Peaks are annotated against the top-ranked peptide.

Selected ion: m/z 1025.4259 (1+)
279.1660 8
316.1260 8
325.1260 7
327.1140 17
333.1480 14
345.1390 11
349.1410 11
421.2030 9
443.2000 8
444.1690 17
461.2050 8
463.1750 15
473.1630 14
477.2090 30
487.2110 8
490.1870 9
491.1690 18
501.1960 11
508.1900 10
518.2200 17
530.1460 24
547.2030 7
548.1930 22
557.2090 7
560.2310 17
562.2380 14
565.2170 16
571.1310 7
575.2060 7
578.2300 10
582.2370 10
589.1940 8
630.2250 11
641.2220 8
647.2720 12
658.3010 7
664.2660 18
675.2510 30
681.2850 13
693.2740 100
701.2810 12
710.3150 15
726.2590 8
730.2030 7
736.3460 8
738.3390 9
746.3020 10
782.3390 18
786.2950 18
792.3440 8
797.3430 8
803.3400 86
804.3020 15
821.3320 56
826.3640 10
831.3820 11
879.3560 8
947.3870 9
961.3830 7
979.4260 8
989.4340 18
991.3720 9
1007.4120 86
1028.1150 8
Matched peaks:
333.1480: y2+
461.2050: y3+
518.2200: y4+
681.2850: y5+
782.3390: y6+
345.1390: b3+
508.1900: b4+
565.2170: b5+
693.2740: b6+
821.3320: b7+
443.2000: y3-H2O+
501.1960: y4-NH3+
664.2660: y5-NH3+
879.3560: y7-H2O+
490.1870: b4-H2O+
491.1690: b4-NH3+
547.2030: b5-H2O+
548.1930: b5-NH3+
675.2510: b6-H2O+
803.3400: b7-H2O+
804.3020: b7-NH3+
1007.4120: prec-H2O+
349.1410: int(YGQ)
Best candidate: QDTYGQQW (99%)
PTMs: none | Formula: C45H60N12O16 | Calculated mass: 1024.4250 Da | Precursor mass error: -6.2 ppm | Share of listed intensity explained: 56% | Cleavages seen: 6 of 7

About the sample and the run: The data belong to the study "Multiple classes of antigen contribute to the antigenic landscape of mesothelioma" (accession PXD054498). Taxon: Homo sapiens. Experimental condition: material: pleural effusion cells; clinical group: epithelioid malignant pleural mesothelioma; extract: HLA class I peptides (W6/32 immunoprecipitation). Undigested sample; no protease applied. The instrument in this experiment was Bruker Daltonics timsTOF series.